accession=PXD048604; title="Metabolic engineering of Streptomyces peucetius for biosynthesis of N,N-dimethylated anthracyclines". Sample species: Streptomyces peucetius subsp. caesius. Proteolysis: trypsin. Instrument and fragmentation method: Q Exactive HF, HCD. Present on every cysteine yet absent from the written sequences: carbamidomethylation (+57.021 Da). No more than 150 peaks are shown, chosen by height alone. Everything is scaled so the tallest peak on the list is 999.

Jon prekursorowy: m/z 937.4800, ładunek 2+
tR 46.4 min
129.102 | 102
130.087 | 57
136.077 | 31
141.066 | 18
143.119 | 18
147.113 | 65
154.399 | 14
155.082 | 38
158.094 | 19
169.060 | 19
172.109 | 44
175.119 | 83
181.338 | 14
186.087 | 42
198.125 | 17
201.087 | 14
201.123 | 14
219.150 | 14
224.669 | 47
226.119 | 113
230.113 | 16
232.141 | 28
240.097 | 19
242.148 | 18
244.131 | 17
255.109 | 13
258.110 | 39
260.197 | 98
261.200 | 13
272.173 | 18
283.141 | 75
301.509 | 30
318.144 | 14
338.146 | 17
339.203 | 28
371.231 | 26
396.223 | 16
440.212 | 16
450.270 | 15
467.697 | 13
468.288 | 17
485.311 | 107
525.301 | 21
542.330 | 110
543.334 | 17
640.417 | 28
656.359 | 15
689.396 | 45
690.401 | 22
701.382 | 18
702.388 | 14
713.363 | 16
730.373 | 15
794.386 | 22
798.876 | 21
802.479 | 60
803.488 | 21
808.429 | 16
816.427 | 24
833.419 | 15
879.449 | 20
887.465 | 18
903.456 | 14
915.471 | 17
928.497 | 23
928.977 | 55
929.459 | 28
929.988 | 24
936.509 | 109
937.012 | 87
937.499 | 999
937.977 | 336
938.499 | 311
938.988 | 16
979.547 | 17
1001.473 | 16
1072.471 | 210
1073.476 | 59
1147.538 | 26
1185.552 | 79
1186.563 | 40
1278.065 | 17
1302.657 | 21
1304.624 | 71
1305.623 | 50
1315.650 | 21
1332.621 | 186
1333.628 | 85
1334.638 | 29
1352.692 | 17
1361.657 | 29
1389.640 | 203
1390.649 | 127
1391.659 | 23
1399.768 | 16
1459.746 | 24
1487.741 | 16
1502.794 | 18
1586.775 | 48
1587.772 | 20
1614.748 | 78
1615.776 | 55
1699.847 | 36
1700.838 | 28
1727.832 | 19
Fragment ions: 147.113 (y1 +K); 260.197 (y2 +L); 485.311 (y4 +PQ); 542.330 (y5 +G); 689.396 (y6 +F); 802.479 (y7 +L); 186.087 (b2 +AN); 794.386 (b7); 1072.471 (b9 +YD); 1185.552 (b10 +L); 1332.621 (b11 +F); 1389.640 (b12 +G); 1614.748 (b14 +PQ); 1727.832 (b15 +L); 129.102 (y1-H2O); 130.087 (y1-NH3); 371.231 (y3-NH3); 468.288 (y4-NH3); 525.301 (y5-NH3); 169.060 (b2-NH3); 255.109 (b3-H2O); 798.876 (b14-H2O^2); 158.094 (a2); 1304.624 (a11); 1699.847 (a15); 155.082 (int. GP); 198.125 (int. PQ-CO); 226.119 (int. PQ); 242.148 (int. QL); 283.141 (int. GPQ); 339.203 (int. PQL); 396.223 (int. GPQL); 136.077 (immonium Y); 261.200 (y2 13C); 543.334 (y5 13C); 690.401 (y6 13C); 803.488 (y7 13C); 1073.476 (b9 13C); 1186.563 (b10 13C); 1305.623 (a11 13C); 1333.628 (b11 13C); 1334.638 (b11 13C2); 1390.649 (b12 13C); 1391.659 (b12 13C2); 1700.838 (a15 13C)
Proposed sequence: ANSTTYRYDLFGPQLK
How sure: confident
Modified residues: none
Chemical formula: C85H128N22O26
Monoisotopic mass: 1872.9370 Da
Mass error: +4.5 ppm
Explained intensity: 45%
Cleavages seen: 8 of 15
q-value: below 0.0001
Neutral mass: 1872.945 Da
Stretches of unproven order: A1-N2, S3-R7, Y8-D9, P13-Q14